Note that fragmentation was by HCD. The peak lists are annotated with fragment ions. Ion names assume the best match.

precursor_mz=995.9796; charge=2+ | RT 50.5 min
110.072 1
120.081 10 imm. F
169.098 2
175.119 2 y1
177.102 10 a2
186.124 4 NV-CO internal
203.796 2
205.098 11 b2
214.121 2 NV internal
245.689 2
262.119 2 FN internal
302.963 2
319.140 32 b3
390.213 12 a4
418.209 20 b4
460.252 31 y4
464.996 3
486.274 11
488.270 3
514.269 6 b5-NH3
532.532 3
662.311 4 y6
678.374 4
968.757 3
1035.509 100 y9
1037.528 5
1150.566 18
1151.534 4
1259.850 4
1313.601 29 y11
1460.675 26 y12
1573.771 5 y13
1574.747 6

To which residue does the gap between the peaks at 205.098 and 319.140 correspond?
The gap amounts to 114.042; the matching residue is asparagine (N) at residue mass 114.043.

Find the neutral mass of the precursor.
The value is 1989.945 Da, the product of (m/z − 1.00728) and 2.

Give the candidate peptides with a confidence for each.
GFNVLFYDPYLSDGVER
How sure: very strong
Next best: none close

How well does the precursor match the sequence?
With a calculated m/z of 995.9809, the error comes to -1.3 ppm.

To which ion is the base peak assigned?
The peak at m/z 1035.509 is assigned to y9, which represents the last 9 residues (PYLSDGVER), charge 1+.